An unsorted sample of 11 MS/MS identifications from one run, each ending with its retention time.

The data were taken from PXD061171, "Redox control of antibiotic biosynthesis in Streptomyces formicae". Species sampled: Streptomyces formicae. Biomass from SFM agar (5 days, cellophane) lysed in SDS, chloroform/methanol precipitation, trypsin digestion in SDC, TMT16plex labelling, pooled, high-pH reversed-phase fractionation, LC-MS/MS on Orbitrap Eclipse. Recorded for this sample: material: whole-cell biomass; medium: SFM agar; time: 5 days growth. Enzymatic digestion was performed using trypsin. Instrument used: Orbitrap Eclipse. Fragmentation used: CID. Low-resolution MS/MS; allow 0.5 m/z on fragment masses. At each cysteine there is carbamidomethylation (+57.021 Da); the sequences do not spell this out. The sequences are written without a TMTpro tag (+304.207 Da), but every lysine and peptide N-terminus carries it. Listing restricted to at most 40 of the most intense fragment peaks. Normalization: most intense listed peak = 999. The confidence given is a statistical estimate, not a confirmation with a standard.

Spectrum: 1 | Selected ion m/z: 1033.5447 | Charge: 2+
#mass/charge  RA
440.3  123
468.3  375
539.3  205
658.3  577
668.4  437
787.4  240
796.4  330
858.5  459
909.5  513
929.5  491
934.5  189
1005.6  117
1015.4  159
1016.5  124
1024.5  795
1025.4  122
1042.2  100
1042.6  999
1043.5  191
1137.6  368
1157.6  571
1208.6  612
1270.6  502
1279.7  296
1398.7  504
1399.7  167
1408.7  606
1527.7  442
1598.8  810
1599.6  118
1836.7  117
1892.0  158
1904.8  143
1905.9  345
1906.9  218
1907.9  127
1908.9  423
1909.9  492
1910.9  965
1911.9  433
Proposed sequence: YAEQLDLAAEGQQVAR, probability 99%
Ions assigned: [(440.3, "a1"), (468.3, "b1"), (539.3, "b2"), (658.3, "y6"), (668.4, "b3"), (787.4, "y7"), (796.4, "b4"), (858.5, "y8"), (909.5, "b5"), (929.5, "y9"), (1042.6, "y10"), (1043.5, "y10 iso1"), (1137.6, "b7"), (1157.6, "y11"), (1208.6, "b8"), (1270.6, "y12"), (1279.7, "b9"), (1398.7, "y13"), (1399.7, "y13 iso1"), (1408.7, "b10"), (1527.7, "y14"), (1598.8, "y15"), (1599.6, "y15 iso1"), (1892.0, "b15")]
tR = 66.7 min

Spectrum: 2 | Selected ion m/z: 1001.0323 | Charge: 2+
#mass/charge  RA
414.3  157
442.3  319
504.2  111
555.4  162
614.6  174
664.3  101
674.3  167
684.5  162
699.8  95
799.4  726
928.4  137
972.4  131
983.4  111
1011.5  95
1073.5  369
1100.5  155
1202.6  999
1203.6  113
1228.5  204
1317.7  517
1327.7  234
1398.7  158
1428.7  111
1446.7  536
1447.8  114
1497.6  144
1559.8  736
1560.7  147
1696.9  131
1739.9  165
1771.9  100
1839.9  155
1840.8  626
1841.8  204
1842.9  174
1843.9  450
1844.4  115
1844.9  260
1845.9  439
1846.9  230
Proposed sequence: HLEDETAQVAVLESR, probability 99%
Ions assigned: [(414.3, "a1"), (442.3, "b1"), (504.2, "y4"), (555.4, "b2"), (664.3, "b9^2"), (674.3, "y6"), (684.5, "b3"), (699.8, "b10^2"), (799.4, "b4"), (928.4, "b5"), (972.4, "y9"), (1011.5, "b6-H2O"), (1073.5, "y10"), (1100.5, "b7"), (1202.6, "y11"), (1203.6, "y11 iso1"), (1228.5, "b8"), (1317.7, "y12"), (1327.7, "b9"), (1398.7, "b10"), (1428.7, "y13-H2O"), (1446.7, "y13"), (1447.8, "y13 iso1"), (1559.8, "y14"), (1560.7, "y14 iso1"), (1739.9, "b13")]
tR = 61.3 min

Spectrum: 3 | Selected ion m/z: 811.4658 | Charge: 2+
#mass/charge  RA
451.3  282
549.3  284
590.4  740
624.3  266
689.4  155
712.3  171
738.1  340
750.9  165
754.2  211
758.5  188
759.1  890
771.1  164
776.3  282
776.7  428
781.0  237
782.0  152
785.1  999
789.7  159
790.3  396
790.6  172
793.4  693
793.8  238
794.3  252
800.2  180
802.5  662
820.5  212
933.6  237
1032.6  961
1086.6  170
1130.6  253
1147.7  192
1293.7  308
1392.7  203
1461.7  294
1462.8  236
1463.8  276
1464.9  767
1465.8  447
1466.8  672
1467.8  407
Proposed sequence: GIDVLSLQYPGR, probability 99%
Ions assigned: [(590.4, "b3"), (689.4, "b4"), (820.5, "y7"), (933.6, "y8"), (1032.6, "y9"), (1130.6, "b8 or y10-NH3"), (1147.7, "y10"), (1293.7, "b9")]
tR = 83.1 min

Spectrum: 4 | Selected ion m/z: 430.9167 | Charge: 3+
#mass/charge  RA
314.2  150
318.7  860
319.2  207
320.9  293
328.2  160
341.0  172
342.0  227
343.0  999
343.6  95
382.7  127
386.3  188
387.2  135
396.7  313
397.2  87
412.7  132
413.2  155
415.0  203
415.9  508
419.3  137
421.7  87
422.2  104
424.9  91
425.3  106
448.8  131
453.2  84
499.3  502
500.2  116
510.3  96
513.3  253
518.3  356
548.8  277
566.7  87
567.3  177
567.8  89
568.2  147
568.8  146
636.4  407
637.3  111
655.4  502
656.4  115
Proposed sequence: NVHHLNPR, probability 99%
Ions assigned: [(318.7, "y5^2"), (328.2, "b3^2"), (386.3, "y3"), (396.7, "b4^2"), (419.3, "b1"), (453.2, "b5^2"), (499.3, "y4"), (500.2, "y4 iso1"), (510.3, "b6^2"), (518.3, "b2"), (636.4, "y5"), (637.3, "y5 iso1"), (655.4, "b3"), (656.4, "b3 iso1")]
tR = 29.1 min

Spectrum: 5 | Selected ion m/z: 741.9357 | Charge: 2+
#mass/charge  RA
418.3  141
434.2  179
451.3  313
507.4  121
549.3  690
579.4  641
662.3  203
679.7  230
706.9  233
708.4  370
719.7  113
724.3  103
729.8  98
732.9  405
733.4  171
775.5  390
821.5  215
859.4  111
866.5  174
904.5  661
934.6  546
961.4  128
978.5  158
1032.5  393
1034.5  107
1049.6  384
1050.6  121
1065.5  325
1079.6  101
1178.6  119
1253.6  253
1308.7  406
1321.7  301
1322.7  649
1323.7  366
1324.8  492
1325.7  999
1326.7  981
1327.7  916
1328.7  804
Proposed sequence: EDLLEGAK, probability 99%
Ions assigned: [(434.2, "b1"), (451.3, "y1"), (549.3, "b2"), (579.4, "y3"), (662.3, "b3"), (708.4, "y4"), (732.9, "parent-H2O^2"), (775.5, "b4"), (821.5, "y5"), (904.5, "b5"), (934.6, "y6"), (961.4, "b6"), (1032.5, "b7"), (1049.6, "y7"), (1050.6, "y7 iso1")]
tR = 66.6 min

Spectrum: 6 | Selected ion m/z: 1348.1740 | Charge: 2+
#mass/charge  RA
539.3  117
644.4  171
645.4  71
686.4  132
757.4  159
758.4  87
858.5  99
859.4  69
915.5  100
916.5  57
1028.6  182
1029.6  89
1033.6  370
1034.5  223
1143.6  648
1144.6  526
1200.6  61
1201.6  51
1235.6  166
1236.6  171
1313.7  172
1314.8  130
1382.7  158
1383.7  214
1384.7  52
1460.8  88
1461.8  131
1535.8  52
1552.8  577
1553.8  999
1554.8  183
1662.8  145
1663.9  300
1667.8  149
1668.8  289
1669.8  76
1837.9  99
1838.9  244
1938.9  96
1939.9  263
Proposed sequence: AYFATGIDGLFSDNCDTALLAR, probability 99%
Ions assigned: [(539.3, "b2"), (644.4, "y6"), (645.4, "y6 iso1"), (686.4, "b3"), (757.4, "b4"), (758.4, "b4 iso1"), (858.5, "b5"), (859.4, "b5 iso1"), (915.5, "b6"), (916.5, "b6 iso1"), (1028.6, "b7"), (1029.6, "b7 iso1"), (1033.6, "y9"), (1034.5, "y9 iso1"), (1143.6, "b8"), (1144.6, "b8 iso1"), (1200.6, "b9"), (1201.6, "b9 iso1"), (1235.6, "y11"), (1313.7, "b10"), (1314.8, "b10 iso1"), (1382.7, "y12"), (1460.8, "b11"), (1535.8, "y14-NH3"), (1552.8, "y14"), (1662.8, "b13"), (1667.8, "y15"), (1837.9, "y17"), (1938.9, "y18")]
tR = 99.7 min

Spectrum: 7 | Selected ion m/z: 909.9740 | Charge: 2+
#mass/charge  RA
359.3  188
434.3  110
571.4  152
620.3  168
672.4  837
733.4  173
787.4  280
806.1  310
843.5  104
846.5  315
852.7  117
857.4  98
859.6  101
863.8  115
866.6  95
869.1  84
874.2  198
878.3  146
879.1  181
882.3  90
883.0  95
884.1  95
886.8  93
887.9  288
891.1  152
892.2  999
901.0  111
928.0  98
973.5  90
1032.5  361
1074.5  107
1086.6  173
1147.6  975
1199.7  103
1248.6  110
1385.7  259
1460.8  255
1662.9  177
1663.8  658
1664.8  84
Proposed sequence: EGEILADDTPDALR, probability 95%
Ions assigned: [(359.3, "y3"), (434.3, "b1"), (571.4, "y5"), (620.3, "b3"), (672.4, "y6"), (733.4, "b4"), (787.4, "y7"), (846.5, "b5"), (901.0, "parent-H2O^2"), (973.5, "y9"), (1032.5, "b7"), (1086.6, "y10"), (1147.6, "b8"), (1199.7, "y11"), (1248.6, "b9"), (1385.7, "y13"), (1460.8, "b11")]
tR = 70.7 min

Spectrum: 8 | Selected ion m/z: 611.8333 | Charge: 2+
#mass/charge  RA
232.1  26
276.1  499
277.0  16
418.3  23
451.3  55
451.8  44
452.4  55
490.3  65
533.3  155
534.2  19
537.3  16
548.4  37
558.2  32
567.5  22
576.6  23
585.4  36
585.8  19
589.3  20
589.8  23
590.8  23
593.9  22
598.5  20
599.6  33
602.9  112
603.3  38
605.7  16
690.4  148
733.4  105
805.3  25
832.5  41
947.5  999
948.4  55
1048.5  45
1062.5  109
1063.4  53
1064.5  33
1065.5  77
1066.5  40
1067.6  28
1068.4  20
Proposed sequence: LDAEVDTR, probability 99%
Ions assigned: [(276.1, "y2"), (418.3, "b1"), (490.3, "y4"), (533.3, "b2"), (534.2, "b2 iso1"), (602.9, "parent-H2O^2"), (690.4, "y6"), (733.4, "b4"), (805.3, "y7"), (832.5, "b5"), (947.5, "b6"), (948.4, "b6 iso1"), (1048.5, "b7")]
tR = 49.5 min

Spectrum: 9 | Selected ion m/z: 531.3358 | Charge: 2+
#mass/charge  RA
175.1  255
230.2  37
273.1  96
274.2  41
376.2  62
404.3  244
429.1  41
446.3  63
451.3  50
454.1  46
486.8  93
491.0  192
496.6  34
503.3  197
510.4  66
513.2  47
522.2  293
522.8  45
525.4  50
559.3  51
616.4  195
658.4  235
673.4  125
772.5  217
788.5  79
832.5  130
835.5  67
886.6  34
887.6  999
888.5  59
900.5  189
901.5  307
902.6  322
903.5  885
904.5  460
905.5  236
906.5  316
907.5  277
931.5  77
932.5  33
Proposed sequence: VVIGVDR, probability 99%
Ions assigned: [(175.1, "y1"), (273.1, "y2-NH3"), (376.2, "a1"), (404.3, "b1"), (446.3, "y4"), (503.3, "b2"), (522.2, "parent-H2O^2"), (559.3, "y5"), (616.4, "b3"), (658.4, "y6"), (673.4, "b4"), (772.5, "b5"), (887.6, "b6"), (888.5, "b6 iso1")]
tR = 58.7 min

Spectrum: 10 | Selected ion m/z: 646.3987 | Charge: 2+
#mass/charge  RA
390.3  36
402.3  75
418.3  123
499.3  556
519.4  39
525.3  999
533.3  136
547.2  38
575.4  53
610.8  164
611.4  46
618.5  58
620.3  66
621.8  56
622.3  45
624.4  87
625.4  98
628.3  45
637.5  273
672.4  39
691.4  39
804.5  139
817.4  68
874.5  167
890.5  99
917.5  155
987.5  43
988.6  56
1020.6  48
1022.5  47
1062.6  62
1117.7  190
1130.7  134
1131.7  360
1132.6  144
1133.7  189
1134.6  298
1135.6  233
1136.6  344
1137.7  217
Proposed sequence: LTTALIAER, probability 99%
Ions assigned: [(390.3, "a1"), (418.3, "b1"), (519.4, "b2"), (620.3, "b3"), (637.5, "parent-H2O^2"), (672.4, "y6"), (691.4, "b4"), (804.5, "b5"), (874.5, "y8"), (917.5, "b6"), (988.6, "b7"), (1117.7, "b8")]
tR = 72.2 min

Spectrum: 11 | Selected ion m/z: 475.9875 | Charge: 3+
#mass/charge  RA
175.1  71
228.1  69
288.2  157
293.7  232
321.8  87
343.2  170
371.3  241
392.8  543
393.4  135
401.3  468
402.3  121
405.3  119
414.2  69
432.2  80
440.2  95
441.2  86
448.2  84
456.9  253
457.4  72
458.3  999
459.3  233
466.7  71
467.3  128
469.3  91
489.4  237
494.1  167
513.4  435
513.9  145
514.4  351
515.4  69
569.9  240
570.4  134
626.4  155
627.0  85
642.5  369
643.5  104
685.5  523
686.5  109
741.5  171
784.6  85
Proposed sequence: ALPVVQLILR, probability 99%
Ions assigned: [(175.1, "y1"), (288.2, "y2"), (321.8, "y5^2"), (371.3, "y6^2"), (392.8, "b5^2"), (401.3, "y3"), (402.3, "y3 iso1"), (456.9, "b6^2"), (469.3, "y8^2"), (489.4, "b2"), (513.4, "b7^2"), (514.4, "y4"), (515.4, "y4 iso1"), (569.9, "b8^2"), (626.4, "b9^2"), (642.5, "y5"), (643.5, "y5 iso1"), (685.5, "b4"), (686.5, "b4 iso1"), (741.5, "y6"), (784.6, "b5")]
tR = 104.7 min